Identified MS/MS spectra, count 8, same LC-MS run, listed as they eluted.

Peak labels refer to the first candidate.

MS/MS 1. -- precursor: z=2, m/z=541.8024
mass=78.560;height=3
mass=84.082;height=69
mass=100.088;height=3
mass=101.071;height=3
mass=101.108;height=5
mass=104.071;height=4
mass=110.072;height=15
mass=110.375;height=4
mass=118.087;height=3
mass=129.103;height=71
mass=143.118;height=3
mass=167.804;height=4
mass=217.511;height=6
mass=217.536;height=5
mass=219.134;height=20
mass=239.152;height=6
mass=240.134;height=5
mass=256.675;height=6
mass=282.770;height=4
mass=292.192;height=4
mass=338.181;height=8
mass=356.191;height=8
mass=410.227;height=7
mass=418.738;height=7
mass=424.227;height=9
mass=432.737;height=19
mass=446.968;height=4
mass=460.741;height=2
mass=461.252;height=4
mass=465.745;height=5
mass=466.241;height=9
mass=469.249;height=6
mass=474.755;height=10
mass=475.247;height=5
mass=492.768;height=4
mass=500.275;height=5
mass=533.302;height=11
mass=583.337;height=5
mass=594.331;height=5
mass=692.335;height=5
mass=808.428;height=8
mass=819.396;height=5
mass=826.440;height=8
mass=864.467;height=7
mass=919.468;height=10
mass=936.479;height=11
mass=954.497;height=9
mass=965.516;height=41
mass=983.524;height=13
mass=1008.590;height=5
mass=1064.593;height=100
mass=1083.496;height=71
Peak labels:
K-NH3 immonium 84.082
Q immonium 101.071
a1 101.108
H immonium 110.072
y1 118.087
y2 219.134
b2-H2O 239.152
b2-NH3 240.134
y3-H2O 338.181
y3 356.191
b7-NH3²⁺ 424.227
b7²⁺ 432.737
y4-H2O 466.241
y7-H2O 808.428
y7 826.440
b7 864.467
y8-H2O 936.479
y8 954.497
b8 965.516
Best hit: KQDKVQHTV (prob. 99%)

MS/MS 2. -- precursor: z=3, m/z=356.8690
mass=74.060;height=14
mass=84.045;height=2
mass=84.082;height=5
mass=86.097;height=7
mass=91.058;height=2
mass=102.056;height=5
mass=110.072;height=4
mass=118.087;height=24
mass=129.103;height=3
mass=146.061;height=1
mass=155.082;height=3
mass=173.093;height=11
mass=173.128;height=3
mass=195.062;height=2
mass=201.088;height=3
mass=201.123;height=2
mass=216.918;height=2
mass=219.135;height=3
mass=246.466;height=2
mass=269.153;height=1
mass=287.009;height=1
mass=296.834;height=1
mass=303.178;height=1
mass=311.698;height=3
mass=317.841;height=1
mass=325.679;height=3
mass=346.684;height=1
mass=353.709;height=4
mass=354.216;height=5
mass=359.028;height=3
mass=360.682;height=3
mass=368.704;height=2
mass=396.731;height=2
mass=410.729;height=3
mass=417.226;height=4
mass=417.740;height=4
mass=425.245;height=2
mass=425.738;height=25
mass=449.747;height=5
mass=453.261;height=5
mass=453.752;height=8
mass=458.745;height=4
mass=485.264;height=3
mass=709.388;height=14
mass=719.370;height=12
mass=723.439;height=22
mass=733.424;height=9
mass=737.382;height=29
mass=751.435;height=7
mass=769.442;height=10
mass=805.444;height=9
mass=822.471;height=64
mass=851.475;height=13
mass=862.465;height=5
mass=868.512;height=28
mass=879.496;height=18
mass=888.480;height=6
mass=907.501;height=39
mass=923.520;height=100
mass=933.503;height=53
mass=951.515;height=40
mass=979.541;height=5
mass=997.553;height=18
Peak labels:
T immonium 74.060
E-H2O immonium 84.045
L/I immonium 86.097
E immonium 102.056
H immonium 110.072
y1 118.087
a2 173.093
b2 201.088
y2-H2O 201.123
y2 219.135
b5²⁺ 325.679
b6-NH3²⁺ 360.682
b7-NH3²⁺ 417.226
b7²⁺ 425.738
a6 709.388
b6-H2O 719.370
b6 737.382
y7 868.512
a8 923.520
b8-H2O 933.503
b8 951.515
y8-H2O 979.541
y8 997.553
Best hit: AEHRRSLTV (prob. 99%)

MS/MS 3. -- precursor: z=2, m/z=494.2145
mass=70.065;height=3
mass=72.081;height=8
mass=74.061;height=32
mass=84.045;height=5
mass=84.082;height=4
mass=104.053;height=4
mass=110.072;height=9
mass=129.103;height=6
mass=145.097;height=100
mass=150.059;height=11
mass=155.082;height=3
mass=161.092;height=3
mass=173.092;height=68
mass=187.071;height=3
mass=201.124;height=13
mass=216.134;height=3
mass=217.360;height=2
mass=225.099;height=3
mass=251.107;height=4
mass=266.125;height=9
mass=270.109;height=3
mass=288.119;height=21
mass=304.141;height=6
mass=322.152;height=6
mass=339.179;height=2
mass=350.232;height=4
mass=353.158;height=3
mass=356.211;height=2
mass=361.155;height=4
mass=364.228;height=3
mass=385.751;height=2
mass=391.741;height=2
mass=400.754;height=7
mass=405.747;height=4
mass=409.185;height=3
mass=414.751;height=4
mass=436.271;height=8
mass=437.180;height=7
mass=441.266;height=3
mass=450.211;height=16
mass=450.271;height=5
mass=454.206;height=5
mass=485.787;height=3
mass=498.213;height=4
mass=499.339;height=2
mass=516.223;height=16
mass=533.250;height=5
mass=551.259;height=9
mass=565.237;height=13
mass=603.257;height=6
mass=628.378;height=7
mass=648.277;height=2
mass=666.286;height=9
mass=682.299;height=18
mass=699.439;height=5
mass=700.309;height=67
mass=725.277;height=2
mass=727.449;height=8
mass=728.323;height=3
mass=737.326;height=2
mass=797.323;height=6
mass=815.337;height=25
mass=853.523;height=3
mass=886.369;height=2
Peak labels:
P immonium 70.065
a1 74.061
Q-NH3 immonium 84.045
M immonium 104.053
H immonium 110.072
a2 145.097
y1 150.059
b2-H2O 155.082
b2 173.092
int(AD) 187.071
int(SH) 225.099
y2 251.107
int(HQ) 266.125
b3-H2O 270.109
b3 288.119
int(PSH-H2O) 304.141
int(PSH) 322.152
int(SHQ) 353.158
y3-H2O 361.155
int(DPSH) 437.180
int(PSHQ) 450.211
int(SHQT) 454.206
y4-H2O 498.213
y4 516.223
int(PSHQT) 551.259
y5 603.257
y6-H2O 682.299
y6 700.309
b7 737.326
y7-H2O 797.323
y7 815.337
y8 886.369
Best hit: TADPSHQTM (prob. 99%)

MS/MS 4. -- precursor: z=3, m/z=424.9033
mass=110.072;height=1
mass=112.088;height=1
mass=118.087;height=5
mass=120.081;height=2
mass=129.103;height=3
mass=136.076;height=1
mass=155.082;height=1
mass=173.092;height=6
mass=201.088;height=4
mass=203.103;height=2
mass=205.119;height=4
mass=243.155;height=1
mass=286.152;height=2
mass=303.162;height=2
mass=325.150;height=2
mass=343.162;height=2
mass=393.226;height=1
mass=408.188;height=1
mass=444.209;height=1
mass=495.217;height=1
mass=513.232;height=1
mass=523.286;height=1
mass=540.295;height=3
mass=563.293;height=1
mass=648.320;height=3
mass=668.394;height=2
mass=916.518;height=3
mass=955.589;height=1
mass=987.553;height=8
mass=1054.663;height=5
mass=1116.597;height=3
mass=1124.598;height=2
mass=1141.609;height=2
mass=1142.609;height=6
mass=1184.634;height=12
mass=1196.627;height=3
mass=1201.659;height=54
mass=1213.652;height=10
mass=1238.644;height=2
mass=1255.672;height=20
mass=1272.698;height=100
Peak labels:
R-NH3 immonium 112.088
F immonium 120.081
Y immonium 136.076
b2 286.152
b4²⁺ 303.162
y3 393.226
y4 540.295
y5 668.394
y7 987.553
y8 1116.597
precursor 1272.698
Best hit: REYRKFFRA (prob. 90%)

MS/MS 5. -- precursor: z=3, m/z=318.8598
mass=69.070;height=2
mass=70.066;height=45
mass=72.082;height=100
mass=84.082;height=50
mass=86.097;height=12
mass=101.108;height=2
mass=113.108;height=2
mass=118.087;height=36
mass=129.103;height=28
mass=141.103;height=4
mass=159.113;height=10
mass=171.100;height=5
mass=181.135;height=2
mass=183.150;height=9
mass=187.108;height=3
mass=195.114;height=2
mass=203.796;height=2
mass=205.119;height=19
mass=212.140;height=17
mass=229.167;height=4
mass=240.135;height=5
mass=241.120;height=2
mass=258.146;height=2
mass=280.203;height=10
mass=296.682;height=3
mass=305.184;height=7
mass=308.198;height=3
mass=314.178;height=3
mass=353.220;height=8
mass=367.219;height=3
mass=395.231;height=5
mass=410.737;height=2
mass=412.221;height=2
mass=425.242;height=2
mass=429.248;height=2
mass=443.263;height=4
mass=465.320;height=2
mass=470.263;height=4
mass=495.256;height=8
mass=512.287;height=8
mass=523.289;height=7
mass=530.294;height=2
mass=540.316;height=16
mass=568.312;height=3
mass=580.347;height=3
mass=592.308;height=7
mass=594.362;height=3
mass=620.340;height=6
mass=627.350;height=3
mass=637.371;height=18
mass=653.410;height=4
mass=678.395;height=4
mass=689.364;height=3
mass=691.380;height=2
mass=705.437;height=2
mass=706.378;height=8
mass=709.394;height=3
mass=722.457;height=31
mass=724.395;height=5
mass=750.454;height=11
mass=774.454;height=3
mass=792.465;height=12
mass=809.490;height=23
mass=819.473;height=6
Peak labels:
P immonium 70.066
V immonium 72.082
K-NH3 immonium 84.082
L/I immonium 86.097
a1 101.108
y1 118.087
y2-H2O 187.108
int(PP) 195.114
y2 205.119
b2-H2O 240.135
b2-NH3 241.120
b2 258.146
int(PPI) 308.198
b7-NH3²⁺ 367.219
int(PPIS) 395.231
b8-NH3²⁺ 410.737
int(EGKP) 412.221
b4 443.263
b5-NH3 523.289
b5 540.316
b6-NH3 620.340
b6 637.371
a7 722.457
b7 750.454
b8-H2O 819.473
Best hit: KEGKPPISV (prob. 99%)

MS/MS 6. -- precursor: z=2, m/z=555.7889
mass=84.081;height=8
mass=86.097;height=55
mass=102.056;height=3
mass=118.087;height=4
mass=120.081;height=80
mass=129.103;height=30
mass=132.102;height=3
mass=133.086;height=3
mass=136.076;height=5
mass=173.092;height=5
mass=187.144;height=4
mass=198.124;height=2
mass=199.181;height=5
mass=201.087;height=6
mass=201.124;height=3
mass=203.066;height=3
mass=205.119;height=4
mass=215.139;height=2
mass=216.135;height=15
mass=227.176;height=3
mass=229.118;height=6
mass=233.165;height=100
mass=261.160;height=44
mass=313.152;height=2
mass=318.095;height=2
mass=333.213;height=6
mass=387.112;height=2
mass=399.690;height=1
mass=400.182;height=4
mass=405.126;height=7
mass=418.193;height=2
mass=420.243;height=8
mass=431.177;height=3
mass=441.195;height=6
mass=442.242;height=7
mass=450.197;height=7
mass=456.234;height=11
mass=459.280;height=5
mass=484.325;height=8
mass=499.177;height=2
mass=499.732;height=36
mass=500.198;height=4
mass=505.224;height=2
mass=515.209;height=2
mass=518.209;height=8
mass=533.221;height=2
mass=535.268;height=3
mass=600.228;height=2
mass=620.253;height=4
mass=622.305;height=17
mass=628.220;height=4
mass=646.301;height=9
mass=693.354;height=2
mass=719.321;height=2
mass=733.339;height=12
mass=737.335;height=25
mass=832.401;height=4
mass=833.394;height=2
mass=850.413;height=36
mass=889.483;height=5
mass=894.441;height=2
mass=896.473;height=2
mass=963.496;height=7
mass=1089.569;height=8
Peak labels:
K-NH3 immonium 84.081
L/I immonium 86.097
y1 118.087
F immonium 120.081
int(SK-H2O) 198.124
int(LL-CO) 199.181
int(LD-CO) 201.124
int(DS) 203.066
y2 205.119
int(SK) 216.135
int(LL) 227.176
int(LD) 229.118
a2 233.165
b2 261.160
int(DSD) 318.095
y3 333.213
int(DSDS) 405.126
int(SDSK) 418.193
y4 420.243
int(LDSD) 431.177
y5 535.268
y6 622.305
y7-H2O 719.321
y7 737.335
y8-H2O 832.401
y8-NH3 833.394
y8 850.413
y9 963.496
Best hit: FLLDSDSKSV (prob. 99%)

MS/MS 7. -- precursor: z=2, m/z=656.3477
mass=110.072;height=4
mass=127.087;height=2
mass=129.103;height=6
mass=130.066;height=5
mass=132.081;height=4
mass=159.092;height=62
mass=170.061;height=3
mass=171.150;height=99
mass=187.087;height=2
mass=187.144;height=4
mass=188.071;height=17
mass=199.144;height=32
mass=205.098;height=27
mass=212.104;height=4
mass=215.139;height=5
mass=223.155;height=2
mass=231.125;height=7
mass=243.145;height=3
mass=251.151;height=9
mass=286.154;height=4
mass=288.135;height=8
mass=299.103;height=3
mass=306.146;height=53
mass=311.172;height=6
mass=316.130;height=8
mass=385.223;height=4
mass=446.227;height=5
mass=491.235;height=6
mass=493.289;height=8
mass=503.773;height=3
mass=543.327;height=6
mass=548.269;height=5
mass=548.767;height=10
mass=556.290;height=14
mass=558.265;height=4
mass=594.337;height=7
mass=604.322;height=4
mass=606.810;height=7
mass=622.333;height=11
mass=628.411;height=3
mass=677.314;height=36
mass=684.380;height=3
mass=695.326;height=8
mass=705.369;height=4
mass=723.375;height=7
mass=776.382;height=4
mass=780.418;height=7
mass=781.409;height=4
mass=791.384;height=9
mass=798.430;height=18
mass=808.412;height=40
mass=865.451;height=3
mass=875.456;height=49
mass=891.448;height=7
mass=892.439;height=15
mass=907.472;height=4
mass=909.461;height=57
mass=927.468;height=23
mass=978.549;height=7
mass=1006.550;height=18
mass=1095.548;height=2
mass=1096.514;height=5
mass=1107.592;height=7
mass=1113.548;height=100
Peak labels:
H immonium 110.072
W immonium 159.092
a2 171.150
y1-H2O 187.087
int(IT-CO) 187.144
b2 199.144
y1 205.098
int(IT) 215.139
int(HI-CO) 223.155
int(NK) 243.145
int(HI) 251.151
int(VW) 286.154
y2-H2O 288.135
y2 306.146
int(WE) 316.130
b3 385.223
int(NKHI) 493.289
b8²⁺ 503.773
y8-H2O²⁺ 548.269
y8-NH3²⁺ 548.767
y4 556.290
int(WENK) 558.265
y9²⁺ 606.810
y5 684.380
y6-H2O 780.418
y6-NH3 781.409
y6 798.430
b7-H2O 875.456
y7-H2O 909.461
y7 927.468
a8 978.549
b8 1006.550
y8-H2O 1095.548
y8-NH3 1096.514
b9 1107.592
y8 1113.548
Best hit: VVWENKHITW (prob. 99%)

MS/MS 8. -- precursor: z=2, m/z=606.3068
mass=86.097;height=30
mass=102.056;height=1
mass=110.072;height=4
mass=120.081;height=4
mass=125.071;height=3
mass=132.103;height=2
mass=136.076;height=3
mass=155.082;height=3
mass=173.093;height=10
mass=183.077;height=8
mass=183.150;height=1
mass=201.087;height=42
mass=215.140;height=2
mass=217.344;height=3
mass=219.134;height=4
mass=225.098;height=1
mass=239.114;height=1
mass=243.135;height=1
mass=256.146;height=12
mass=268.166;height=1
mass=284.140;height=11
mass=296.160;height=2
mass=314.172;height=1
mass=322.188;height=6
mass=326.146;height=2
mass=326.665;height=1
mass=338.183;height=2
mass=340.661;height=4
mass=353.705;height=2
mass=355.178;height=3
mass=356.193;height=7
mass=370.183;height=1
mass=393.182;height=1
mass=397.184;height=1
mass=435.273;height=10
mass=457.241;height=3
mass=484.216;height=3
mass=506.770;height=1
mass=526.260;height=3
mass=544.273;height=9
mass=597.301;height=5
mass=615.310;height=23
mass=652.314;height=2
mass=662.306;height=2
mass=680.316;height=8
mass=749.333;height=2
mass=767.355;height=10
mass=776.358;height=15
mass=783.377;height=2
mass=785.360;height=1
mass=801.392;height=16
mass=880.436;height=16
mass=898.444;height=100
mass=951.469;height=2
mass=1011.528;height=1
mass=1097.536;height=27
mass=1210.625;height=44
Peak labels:
L/I immonium 86.097
a1 102.056
H immonium 110.072
y1 132.103
a2 173.093
b2-H2O 183.077
b2 201.087
y2 219.134
int(HS) 225.098
int(TH) 239.114
int(PW-CO) 256.146
int(PW) 284.140
b3-H2O 296.160
b3 314.172
int(STH) 326.146
y3-H2O 338.183
int(PWA) 355.178
y3 356.193
int(ASTH) 397.184
y4 457.241
y5-H2O 526.260
y5 544.273
b5 597.301
y6 615.310
int(PWASTH) 680.316
y7-H2O 783.377
y7 801.392
y8-H2O 880.436
y8 898.444
y9 1011.528
Best hit: EALPWASTHSL (prob. 99%)

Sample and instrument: The biological source of the sample is Homo sapiens. Recorded for this sample: extract: MHC class I immunoprecipitated peptides. The peptides under study were measured in the absence of a protease digestion step. Acquisition was done on orbitrap.